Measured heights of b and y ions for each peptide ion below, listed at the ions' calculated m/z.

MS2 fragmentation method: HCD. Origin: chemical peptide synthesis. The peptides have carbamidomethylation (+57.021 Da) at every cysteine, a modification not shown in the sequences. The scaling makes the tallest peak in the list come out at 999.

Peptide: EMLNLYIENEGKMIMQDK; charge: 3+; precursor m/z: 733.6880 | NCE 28
{147.1128, 196} (y1)
{261.0904, 206} (b2)
{262.1397, 62} (y2)
{521.2388, 142} (y4)
{601.3014, 51} (b5)
{634.3229, 72} (y5)
{661.8076, 250} (y11^2)
{718.3496, 566} (y12^2)
{765.3633, 160} (y6)
{799.8813, 999} (y13^2)
{856.4233, 425} (y14^2)
{893.4583, 57} (y7)
{905.4328, 139} (b15^2)
{913.4448, 483} (y15^2)
{950.4798, 175} (y8)
{969.4621, 181} (b16^2)
{969.9868, 471} (y16^2)
{1322.6079, 71} (y11)
{1435.6920, 52} (y12)

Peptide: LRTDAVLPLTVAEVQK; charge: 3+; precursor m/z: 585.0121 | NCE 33
{147.1128, 79} (y1)
{275.1714, 84} (y2)
{279.1557, 8} (b5^2)
{328.6899, 25} (b6^2)
{337.1976, 10} (y6^2)
{371.2401, 32} (b3)
{374.2398, 104} (y3)
{385.2320, 51} (b7^2)
{387.7214, 4} (y7^2)
{433.7584, 54} (b8^2)
{486.2671, 89} (b4)
{490.3004, 5} (b9^2)
{492.7899, 266} (y9^2)
{503.2824, 98} (y4)
{540.8242, 17} (b10^2)
{549.3319, 22} (y10^2)
{557.3042, 339} (b5)
{574.3195, 416} (y5)
{656.3726, 999} (b6)
{673.3879, 201} (y6)
{769.4567, 997} (b7)
{774.4356, 524} (y7)
{820.4725, 15} (y15^2)
{866.5094, 5} (b8)
{887.5197, 146} (y8)
{979.5935, 50} (b9)
{984.5724, 293} (y9)
{1080.6411, 15} (b10)
{1097.6565, 8} (y10)

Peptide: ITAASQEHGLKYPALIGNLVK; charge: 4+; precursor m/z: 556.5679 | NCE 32
{147.1128, 244} (y1)
{215.1390, 508} (b2)
{246.1812, 127} (y2)
{286.1761, 23} (b3)
{322.2105, 35} (y6^2)
{359.2653, 50} (y3)
{462.7975, 999} (y9^2)
{473.3082, 42} (y4)
{530.3297, 512} (y5)
{544.3292, 204} (y10^2)
{608.3766, 46} (y11^2)
{623.0194, 209} (y17^3)
{643.4138, 510} (y6)
{646.6984, 282} (y18^3)
{670.3774, 571} (y19^3)
{693.4294, 40} (y13^2)
{704.0600, 344} (y20^3)
{734.3832, 56} (b14^2)
{756.4978, 444} (y7)
{761.9589, 173} (y14^2)
{790.9252, 80} (b15^2)
{827.5349, 330} (y8)
{847.4672, 46} (b16^2)
{890.5094, 55} (y16^2)
{895.4268, 94} (b9)
{924.5877, 961} (y9)
{932.9995, 34} (b18^2)
{934.0255, 321} (y17^2)
{969.5440, 453} (y18^2)
{1005.0626, 37} (y19^2)
{1087.6510, 133} (y10)

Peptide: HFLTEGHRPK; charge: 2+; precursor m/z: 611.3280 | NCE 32
{285.1346, 999} (b2)
{398.2187, 138} (b3)
{489.7488, 118} (b8^2)
{542.7985, 195} (y9^2)
{594.3470, 152} (y5)
{723.3896, 190} (y6)
{824.4373, 458} (y7)
{937.5214, 885} (y8)
{1084.5898, 412} (y9)

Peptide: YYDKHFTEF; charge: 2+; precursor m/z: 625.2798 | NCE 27
{166.0863, 315} (y1)
{295.1288, 114} (y2)
{327.1339, 219} (b2)
{396.1765, 88} (y3)
{427.6952, 55} (b6^2)
{442.1609, 129} (b3)
{462.2165, 94} (y7^2)
{478.2191, 265} (b7^2)
{542.7404, 999} (b8^2)
{543.2449, 413} (y4)
{543.7482, 357} (y8^2)
{680.3038, 184} (y5)
{707.3148, 100} (b5)
{808.3988, 205} (y6)
{854.3832, 301} (b6)
{923.4258, 908} (y7)
{955.4308, 329} (b7)
{1084.4734, 270} (b8)
{1086.4891, 355} (y8)

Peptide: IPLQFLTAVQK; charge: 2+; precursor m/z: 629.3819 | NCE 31
{147.1128, 108} (y1)
{211.1441, 364} (b2)
{275.1714, 114} (y2)
{324.2282, 59} (b3)
{374.2398, 72} (y3)
{445.2769, 86} (y4)
{452.2867, 81} (b4)
{467.7715, 23} (y8^2)
{524.3135, 21} (y9^2)
{546.3246, 169} (y5)
{572.8398, 999} (y10^2)
{599.3552, 104} (b5)
{659.4086, 182} (y6)
{712.4392, 25} (b6)
{806.4771, 384} (y7)
{813.4869, 18} (b7)
{884.5240, 67} (b8)
{934.5356, 324} (y8)
{983.5924, 42} (b9)
{1047.6198, 235} (y9)
{1111.6510, 11} (b10)
{1144.6725, 91} (y10)

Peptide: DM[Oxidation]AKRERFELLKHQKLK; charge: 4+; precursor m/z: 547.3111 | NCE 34
{147.1128, 999} (y1)
{260.1969, 279} (y2)
{327.2083, 904} (y5^2)
{388.2918, 141} (y3)
{391.2558, 79} (y6^2)
{511.9451, 76} (b12^3)
{516.3504, 440} (y4)
{557.6313, 193} (b13^3)
{590.2824, 215} (b9^2)
{643.0159, 352} (b15^3)
{646.8244, 254} (b10^2)
{653.4093, 700} (y5)
{680.7106, 447} (b16^3)
{703.3665, 427} (b11^2)
{767.4139, 594} (b12^2)

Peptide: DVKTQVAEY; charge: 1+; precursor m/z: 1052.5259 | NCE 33
{215.1026, 118} (b2)
{311.1237, 78} (y2)
{343.1976, 316} (b3)
{382.1609, 120} (y3)
{444.2453, 752} (b4)
{481.2293, 138} (y4)
{572.3038, 940} (b5)
{609.2878, 111} (y5)
{671.3723, 999} (b6)
{742.4094, 484} (b7)
{838.4305, 408} (y7)
{871.4520, 506} (b8)
{937.4989, 147} (y8)

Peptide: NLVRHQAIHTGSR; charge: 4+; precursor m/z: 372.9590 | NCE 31
{175.1190, 190} (y1)
{210.6137, 78} (y4^2)
{262.1510, 95} (y2)
{279.1432, 388} (y5^2)
{319.1725, 499} (y3)
{420.2201, 999} (y4)
{421.2339, 726} (y11^3)
{458.9286, 245} (y12^3)
{503.7625, 111} (y9^2)
{557.2791, 651} (y5)

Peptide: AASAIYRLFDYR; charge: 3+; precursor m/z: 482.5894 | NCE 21
{143.0815, 146} (b2)
{175.1190, 3} (y1)
{230.1135, 31} (b3)
{301.1506, 16} (b4)
{338.1823, 215} (y2)
{367.2032, 5} (b7^2)
{414.2347, 8} (b5)
{435.2350, 51} (y6^2)
{516.7667, 134} (y7^2)
{573.3087, 202} (y8^2)
{600.2776, 10} (y4)
{608.8273, 160} (y9^2)
{652.3433, 999} (y10^2)
{687.8619, 127} (y11^2)
{713.3617, 8} (y5)

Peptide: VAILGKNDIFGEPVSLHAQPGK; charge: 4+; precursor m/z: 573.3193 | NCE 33
{147.1128, 127} (y1)
{171.1128, 379} (b2)
{204.1343, 70} (y2)
{284.1969, 211} (b3)
{301.1870, 565} (y3)
{319.1745, 40} (y6^2)
{345.1978, 44} (y10^3)
{406.2372, 64} (b8^2)
{419.2325, 122} (y8^2)
{429.2456, 34} (y4)
{456.2420, 27} (y13^3)
{468.7667, 114} (y9^2)
{500.2827, 190} (y5)
{517.2931, 999} (y10^2)
{581.8144, 51} (y11^2)
{610.3251, 270} (y12^2)
{612.9916, 51} (y17^3)
{631.9988, 186} (y18^3)
{637.3416, 219} (y6)
{664.0301, 37} (b19^3)
{669.6935, 118} (y19^3)
{683.8593, 237} (y13^2)
{707.3881, 125} (y20^3)
{740.4014, 43} (y14^2)
{750.4257, 94} (y7)
{811.4672, 303} (b8)
{837.4577, 290} (y8)
{854.9363, 49} (y16^2)
{924.5513, 117} (b9)
{936.5261, 99} (y9)
{947.4945, 60} (y18^2)
{1033.5789, 289} (y10)
{1219.6429, 36} (y12)
{1366.7114, 35} (y13)

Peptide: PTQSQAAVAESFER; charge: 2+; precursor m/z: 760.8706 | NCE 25
{175.1190, 124} (y1)
{199.1077, 216} (b2)
{304.1616, 38} (y2)
{327.1663, 402} (b3)
{414.1983, 228} (b4)
{451.2299, 76} (y3)
{538.2620, 289} (y4)
{542.2569, 308} (b5)
{613.2940, 330} (b6)
{661.8204, 217} (y12^2)
{667.3046, 330} (y5)
{684.3311, 332} (b7)
{712.3442, 187} (y13^2)
{738.3417, 999} (y6)
{783.3995, 299} (b8)
{837.4101, 624} (y7)
{854.4366, 92} (b9)
{908.4472, 805} (y8)
{979.4843, 844} (y9)
{983.4792, 75} (b10)
{1107.5430, 299} (y10)
{1194.5750, 565} (y11)
{1322.6335, 185} (y12)
{1346.6223, 29} (b13)
{1423.6812, 80} (y13)

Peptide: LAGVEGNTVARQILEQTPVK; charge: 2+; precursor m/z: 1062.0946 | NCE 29
{147.1128, 137} (y1)
{185.1284, 24} (b2)
{242.1499, 40} (b3)
{246.1812, 41} (y2)
{341.2183, 36} (b4)
{343.2340, 999} (y3)
{444.2816, 250} (y4)
{470.2609, 36} (b5)
{527.2824, 26} (b6)
{572.3402, 170} (y5)
{598.8228, 41} (b12^2)
{655.3647, 27} (b13^2)
{701.3828, 143} (y6)
{711.9068, 39} (b14^2)
{776.4281, 35} (b15^2)
{814.4669, 88} (y7)
{827.4678, 224} (y15^2)
{840.4574, 67} (b16^2)
{841.4414, 28} (b9)
{890.9813, 89} (b17^2)
{891.9891, 60} (y16^2)
{927.5510, 24} (y8)
{939.5076, 59} (b18^2)
{941.5233, 27} (y17^2)
{970.0340, 122} (y18^2)
{989.0418, 53} (b19^2)
{1005.5526, 36} (y19^2)
{1055.6095, 38} (y9)
{1068.5796, 46} (b11)
{1196.6382, 51} (b12)
{1282.7478, 55} (y11)
{1309.7223, 138} (b13)
{1422.8064, 173} (b14)
{1551.8489, 203} (b15)
{1653.9282, 33} (y15)
{1679.9075, 129} (b16)
{1780.9552, 330} (b17)
{1782.9708, 70} (y16)